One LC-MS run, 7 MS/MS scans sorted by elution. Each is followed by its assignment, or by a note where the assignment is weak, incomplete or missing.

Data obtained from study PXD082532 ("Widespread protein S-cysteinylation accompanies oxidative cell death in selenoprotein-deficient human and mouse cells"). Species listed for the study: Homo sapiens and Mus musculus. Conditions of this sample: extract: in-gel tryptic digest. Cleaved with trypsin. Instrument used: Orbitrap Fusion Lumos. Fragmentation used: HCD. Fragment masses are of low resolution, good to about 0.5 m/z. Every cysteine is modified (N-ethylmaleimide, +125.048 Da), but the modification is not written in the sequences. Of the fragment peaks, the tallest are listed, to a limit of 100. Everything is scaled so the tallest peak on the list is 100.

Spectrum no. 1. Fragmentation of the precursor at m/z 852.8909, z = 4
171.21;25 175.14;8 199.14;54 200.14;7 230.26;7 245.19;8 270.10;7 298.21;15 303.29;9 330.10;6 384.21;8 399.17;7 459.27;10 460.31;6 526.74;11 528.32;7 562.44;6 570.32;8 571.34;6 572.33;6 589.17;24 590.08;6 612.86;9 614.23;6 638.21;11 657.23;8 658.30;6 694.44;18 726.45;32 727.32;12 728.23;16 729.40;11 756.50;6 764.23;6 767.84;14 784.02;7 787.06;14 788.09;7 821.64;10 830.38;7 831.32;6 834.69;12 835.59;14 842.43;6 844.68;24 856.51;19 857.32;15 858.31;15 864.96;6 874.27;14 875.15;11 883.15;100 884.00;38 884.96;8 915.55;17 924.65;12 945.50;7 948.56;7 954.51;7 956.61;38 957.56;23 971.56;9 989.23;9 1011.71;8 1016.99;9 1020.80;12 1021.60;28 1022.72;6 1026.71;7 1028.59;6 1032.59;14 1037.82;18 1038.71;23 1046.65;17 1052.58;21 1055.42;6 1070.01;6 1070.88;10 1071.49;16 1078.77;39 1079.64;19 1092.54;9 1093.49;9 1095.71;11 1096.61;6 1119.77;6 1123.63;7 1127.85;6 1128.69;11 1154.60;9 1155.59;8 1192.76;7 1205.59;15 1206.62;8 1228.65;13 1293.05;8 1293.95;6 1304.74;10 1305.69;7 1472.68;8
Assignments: 303.29: y2 +RK; 459.27: y3 +R; 230.26: y3^2; 726.45: y12^2; 784.02: y13^2 +D; 883.15: y15^2 +PT; 589.17: y15^3; 956.61: y16^2 +F; 638.21: y16^3; 1020.80: y17^2 +E; 1078.77: y18^2 +D; 1192.76: y20^2 +EV; 1070.88: y28^3; 199.14: b2 +VV; 298.21: b3 +V; 954.51: b9; 1154.60: b11 +AE; 171.21: a2; 270.10: a3; 1155.59: b11 13C
Suggested sequence: VVVPATEEEAEVDEFPTDGEM(+15.99)SAQEEDRRK, probability 0.99
Monoisotopic mass: 3407.5311 Da
Intensity explained: 33%
Bonds covered: 13 of 29
Taxon: Homo sapiens

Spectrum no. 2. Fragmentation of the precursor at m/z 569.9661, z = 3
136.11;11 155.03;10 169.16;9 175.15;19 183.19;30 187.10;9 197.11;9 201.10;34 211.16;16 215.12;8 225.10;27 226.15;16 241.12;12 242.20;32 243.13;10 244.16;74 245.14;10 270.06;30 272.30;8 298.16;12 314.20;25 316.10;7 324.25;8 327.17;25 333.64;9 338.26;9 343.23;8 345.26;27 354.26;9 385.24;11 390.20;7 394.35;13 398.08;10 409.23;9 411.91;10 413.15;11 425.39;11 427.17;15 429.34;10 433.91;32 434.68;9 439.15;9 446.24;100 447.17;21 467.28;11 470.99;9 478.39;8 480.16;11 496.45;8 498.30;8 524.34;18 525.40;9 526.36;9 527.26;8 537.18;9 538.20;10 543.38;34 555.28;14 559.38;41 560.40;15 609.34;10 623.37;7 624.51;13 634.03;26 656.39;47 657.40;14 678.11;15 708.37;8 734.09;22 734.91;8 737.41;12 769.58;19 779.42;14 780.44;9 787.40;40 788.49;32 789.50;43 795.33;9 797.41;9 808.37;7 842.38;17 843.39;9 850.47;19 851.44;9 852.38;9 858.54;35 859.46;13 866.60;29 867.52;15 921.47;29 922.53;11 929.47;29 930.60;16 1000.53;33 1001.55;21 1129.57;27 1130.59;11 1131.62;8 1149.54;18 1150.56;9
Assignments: 175.15: y1 +R; 345.26: y3 +GL; 446.24: y4 +T; 559.38: y5 +I; 787.40: y6 +C; 394.35: y6^2; 858.54: y7 +A; 929.47: y8 +A; 1000.53: y9 +A; 1129.57: y10 +E; 634.03: y11^2 +H; 734.09: y13^2 +IS; 242.20: b2 +LQ; 708.37: b6; 779.42: b7 +A; 390.20: b7^2; 850.47: b8 +A; 921.47: b9 +A; 1149.54: b10 +C; 225.10: b2-NH3; 338.26: b3-NH3; 447.17: y4 13C; 560.40: y5 13C; 780.44: b7 13C; 851.44: b8 13C; 859.46: y7 13C; 922.53: b9 13C; 930.60: y8 13C; 1001.55: y9 13C; 1130.59: y10 13C; 1150.56: b10 13C
Suggested sequence: LQISHEAAACITGLR, probability 0.99
Monoisotopic mass: 1706.8774 Da
Intensity explained: 41%
Bonds covered: 11 of 14
Taxon: Homo sapiens

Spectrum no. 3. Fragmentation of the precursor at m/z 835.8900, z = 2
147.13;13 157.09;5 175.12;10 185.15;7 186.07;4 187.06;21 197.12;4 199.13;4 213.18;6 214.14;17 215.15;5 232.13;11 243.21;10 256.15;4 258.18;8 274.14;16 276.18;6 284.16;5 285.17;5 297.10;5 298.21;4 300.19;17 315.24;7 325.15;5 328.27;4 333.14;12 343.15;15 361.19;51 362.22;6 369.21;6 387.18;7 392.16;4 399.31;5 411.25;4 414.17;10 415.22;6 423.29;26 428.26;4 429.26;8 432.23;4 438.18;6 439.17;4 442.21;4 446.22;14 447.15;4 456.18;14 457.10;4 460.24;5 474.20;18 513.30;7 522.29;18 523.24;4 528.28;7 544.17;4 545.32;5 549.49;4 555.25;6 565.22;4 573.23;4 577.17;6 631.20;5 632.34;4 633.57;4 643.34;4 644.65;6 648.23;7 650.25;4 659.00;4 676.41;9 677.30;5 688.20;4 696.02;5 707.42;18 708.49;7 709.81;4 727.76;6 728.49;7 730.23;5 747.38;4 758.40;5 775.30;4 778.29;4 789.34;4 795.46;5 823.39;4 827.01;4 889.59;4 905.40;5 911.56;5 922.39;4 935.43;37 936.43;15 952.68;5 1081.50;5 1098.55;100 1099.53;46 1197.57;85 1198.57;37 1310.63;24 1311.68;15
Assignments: 276.18: y2 +EK; 423.29: y3 +F; 522.29: y4 +V; 707.42: y6 +GQ; 935.43: y7 +C; 1098.55: y8 +Y; 1197.57: y9 +V; 1310.63: y10 +I; 175.12: b2 +SS; 232.13: b3 +G; 361.19: b4 +E; 474.20: b5 +I; 573.23: b6 +V; 258.18: y2-H2O; 1081.50: y8-NH3; 157.09: b2-H2O; 214.14: b3-H2O; 343.15: b4-H2O; 456.18: b5-H2O; 555.25: b6-H2O; 333.14: a4; 446.22: a5; 545.32: a6; 147.13: y1 or a2; 362.22: b4 13C; 457.10: b5-H2O 13C; 523.24: y4 13C; 708.49: y6 13C; 936.43: y7 13C; 1099.53: y8 13C; 1198.57: y9 13C; 1311.68: y10 13C
Suggested sequence: SSGEIVYCGQVFEK, probability 0.99
Monoisotopic mass: 1669.7658 Da
Intensity explained: 63%
Bonds covered: 10 of 13

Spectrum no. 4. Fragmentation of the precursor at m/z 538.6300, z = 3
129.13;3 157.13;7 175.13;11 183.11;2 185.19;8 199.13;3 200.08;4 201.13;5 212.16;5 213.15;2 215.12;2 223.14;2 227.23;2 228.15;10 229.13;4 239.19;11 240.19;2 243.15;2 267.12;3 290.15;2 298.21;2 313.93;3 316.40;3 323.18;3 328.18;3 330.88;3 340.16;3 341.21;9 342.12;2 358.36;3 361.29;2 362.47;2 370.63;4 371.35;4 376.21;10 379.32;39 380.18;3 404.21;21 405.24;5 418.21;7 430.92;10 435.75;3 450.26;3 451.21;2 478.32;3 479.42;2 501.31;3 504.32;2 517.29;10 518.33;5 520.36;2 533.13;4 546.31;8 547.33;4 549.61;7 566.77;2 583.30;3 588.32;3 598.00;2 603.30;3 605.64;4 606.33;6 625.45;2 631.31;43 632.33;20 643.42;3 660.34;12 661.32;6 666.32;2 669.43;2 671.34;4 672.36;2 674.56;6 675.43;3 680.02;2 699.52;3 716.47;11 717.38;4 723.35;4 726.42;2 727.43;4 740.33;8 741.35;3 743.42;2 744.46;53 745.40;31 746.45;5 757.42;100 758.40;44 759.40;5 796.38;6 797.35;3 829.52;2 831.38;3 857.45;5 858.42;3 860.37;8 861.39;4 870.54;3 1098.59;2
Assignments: 175.13: y1 +R; 744.46: y6; 857.45: y7 +I; 643.42: y11^2; 743.42: y13^2 +AE; 200.08: b2 +QA; 757.42: b7; 379.32: b7^2; 870.54: b8 +I; 1098.59: b10 +DI; 740.33: b7-NH3; 517.29: a5; 741.35: b7-NH3 13C; 745.40: y6 13C; 758.40: b7 13C; 858.42: y7 13C
Suggested sequence: QAEESVLIDILEVR, probability 0.55; KATGFGGVHQLLTER, probability 0.05; none of these, probability 0.40

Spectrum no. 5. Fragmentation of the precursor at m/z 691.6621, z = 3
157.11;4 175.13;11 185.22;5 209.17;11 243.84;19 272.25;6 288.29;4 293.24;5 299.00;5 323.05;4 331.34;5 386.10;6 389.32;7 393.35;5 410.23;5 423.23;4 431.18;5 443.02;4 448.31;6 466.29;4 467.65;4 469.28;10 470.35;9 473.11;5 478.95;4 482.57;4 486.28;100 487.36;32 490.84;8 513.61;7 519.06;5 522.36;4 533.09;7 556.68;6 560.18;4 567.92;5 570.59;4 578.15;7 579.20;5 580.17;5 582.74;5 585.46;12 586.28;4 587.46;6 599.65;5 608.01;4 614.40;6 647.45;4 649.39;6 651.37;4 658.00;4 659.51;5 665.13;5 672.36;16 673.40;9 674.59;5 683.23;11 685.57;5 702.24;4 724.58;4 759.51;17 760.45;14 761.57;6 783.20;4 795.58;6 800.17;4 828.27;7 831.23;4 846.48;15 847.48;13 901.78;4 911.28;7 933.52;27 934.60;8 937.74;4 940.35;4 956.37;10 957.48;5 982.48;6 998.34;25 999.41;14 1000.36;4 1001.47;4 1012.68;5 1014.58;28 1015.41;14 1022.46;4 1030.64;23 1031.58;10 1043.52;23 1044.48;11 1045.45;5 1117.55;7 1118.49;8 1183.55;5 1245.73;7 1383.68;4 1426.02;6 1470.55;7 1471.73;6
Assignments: 175.13: y1 +R; 288.29: y2 +L; 389.32: y3 +T; 486.28: y4 +P; 243.84: y4^2; 585.46: y5 +V; 293.24: y5^2; 672.36: y6 +S; 759.51: y7 +S; 846.48: y8 +S; 933.52: y9 +S; 1030.64: y10 +P; 1117.55: y11 +S; 1245.73: y12 +Q; 431.18: b3 +CDS; 578.15: b4 +F; 828.27: b6 +LH; 956.37: b7 +Q; 1043.52: b8 +S; 157.11: y1-H2O; 469.28: y4-NH3; 560.18: b4-H2O; 487.36: y4 13C; 586.28: y5 13C; 673.40: y6 13C; 934.60: y9 13C; 957.48: b7 13C; 1031.58: y10 13C; 1044.48: b8 13C
Suggested sequence: CDSFLHQSPSSSSVPTLR, probability 0.99
Monoisotopic mass: 2071.9633 Da
Intensity explained: 48%
Bonds covered: 14 of 17
Taxon: Homo sapiens

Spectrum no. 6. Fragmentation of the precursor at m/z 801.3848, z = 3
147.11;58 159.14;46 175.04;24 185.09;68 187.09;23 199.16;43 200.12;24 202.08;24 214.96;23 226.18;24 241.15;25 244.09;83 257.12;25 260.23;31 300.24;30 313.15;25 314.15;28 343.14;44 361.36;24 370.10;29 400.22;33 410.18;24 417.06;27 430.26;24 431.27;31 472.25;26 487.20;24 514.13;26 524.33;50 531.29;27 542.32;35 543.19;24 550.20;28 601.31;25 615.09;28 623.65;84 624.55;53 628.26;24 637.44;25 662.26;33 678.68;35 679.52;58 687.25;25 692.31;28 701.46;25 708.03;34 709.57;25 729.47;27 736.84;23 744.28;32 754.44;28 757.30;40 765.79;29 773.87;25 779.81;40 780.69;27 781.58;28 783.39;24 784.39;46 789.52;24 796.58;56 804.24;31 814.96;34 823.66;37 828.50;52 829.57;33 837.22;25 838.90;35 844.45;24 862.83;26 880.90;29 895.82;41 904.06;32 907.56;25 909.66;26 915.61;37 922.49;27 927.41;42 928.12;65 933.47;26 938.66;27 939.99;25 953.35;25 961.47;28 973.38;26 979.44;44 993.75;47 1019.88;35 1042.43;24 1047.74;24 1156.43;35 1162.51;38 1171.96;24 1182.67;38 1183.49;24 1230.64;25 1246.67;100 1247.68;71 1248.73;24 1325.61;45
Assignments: 147.11: y1 +K; 915.61: y9; 1246.67: y12 +PSM(+15.99); 623.65: y12^2; 779.81: y15^2 +PSQ; 823.66: y16^2 +S; 244.09: b2 +NE; 343.14: b3 +V; 472.25: b4 +E; 601.31: b5 +E; 757.30: b7 +GV; 844.45: b8 +S; 1156.43: b11 +PSQ; 744.28: b14^2 +PSM(+15.99); 226.18: b2-H2O; 1247.68: y12 13C
Suggested sequence: NEVEEGVSPSQPSM(+15.99)DGILDAIAK, probability 0.99
Monoisotopic mass: 2401.1319 Da
Intensity explained: 22%
Bonds covered: 9 of 22
Taxon: Homo sapiens

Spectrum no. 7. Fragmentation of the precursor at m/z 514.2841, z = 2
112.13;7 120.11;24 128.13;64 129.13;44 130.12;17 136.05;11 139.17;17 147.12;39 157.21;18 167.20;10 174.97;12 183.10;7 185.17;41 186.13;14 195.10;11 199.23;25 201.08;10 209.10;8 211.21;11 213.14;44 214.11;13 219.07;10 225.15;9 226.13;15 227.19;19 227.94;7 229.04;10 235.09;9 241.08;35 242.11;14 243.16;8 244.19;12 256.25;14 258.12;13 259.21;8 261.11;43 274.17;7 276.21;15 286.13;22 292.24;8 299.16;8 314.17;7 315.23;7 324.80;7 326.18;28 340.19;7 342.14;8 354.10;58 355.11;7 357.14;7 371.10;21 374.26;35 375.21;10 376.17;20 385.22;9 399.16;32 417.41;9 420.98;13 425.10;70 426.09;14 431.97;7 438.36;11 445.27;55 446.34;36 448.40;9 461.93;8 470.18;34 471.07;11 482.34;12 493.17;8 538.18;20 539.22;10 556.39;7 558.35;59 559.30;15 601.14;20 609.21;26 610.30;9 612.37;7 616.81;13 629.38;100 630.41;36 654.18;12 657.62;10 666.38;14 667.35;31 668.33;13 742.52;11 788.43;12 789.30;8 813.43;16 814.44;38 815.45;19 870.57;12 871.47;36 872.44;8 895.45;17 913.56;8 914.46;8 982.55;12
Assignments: 147.12: y1 +K; 261.11: y2 +N; 374.26: y3 +L; 445.27: y4 +A; 558.35: y5 +L; 629.38: y6 +A; 742.52: y7 +L; 286.13: b2 +CG; 399.16: b3 +L; 470.18: b4 +A; 357.14: y3-NH3; 612.37: y6-NH3; 201.08: a1; 258.12: a2; 371.10: a3; 375.21: y3 13C; 471.07: b4 13C; 559.30: y5 13C; 630.41: y6 13C
Suggested sequence: CGLALALNK, probability 0.99
Monoisotopic mass: 1026.5532 Da
Intensity explained: 29%
Bonds covered: 7 of 8